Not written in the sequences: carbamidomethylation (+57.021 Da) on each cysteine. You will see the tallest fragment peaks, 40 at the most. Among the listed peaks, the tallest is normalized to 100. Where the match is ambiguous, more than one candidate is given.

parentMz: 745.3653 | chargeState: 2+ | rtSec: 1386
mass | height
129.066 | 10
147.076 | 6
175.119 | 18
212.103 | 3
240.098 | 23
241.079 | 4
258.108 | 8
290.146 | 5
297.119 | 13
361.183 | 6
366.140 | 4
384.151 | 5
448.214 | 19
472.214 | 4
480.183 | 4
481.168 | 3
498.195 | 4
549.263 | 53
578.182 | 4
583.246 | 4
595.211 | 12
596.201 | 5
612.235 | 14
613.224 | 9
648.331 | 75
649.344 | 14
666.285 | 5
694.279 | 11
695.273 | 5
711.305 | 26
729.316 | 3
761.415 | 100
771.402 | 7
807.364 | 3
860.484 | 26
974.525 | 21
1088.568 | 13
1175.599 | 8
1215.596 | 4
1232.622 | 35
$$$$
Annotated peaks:
mz,ion
175.119,y1
290.146,y2
361.183,y3
448.214,y4
549.263,y5
648.331,y6
761.415,y7
860.484,y8
974.525,y9
1088.568,y10
1175.599,y11
1232.622,y12
258.108,b2
729.316,b7
1215.596,y12-NH3
240.098,b2-H2O
241.079,b2-NH3
297.119,b3-H2O
384.151,b4-H2O
498.195,b5-H2O
612.235,b6-H2O
613.224,b6-NH3
711.305,b7-H2O
Candidate peptides:
1. EQGSNNVIVTSADR | very high
Calculated mass: 1488.7168 Da | Stretches of unproven order: E1-Q2

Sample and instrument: The sample: run type: standard. Which fragmentation method? HCD. The sample consists of synthetic peptides.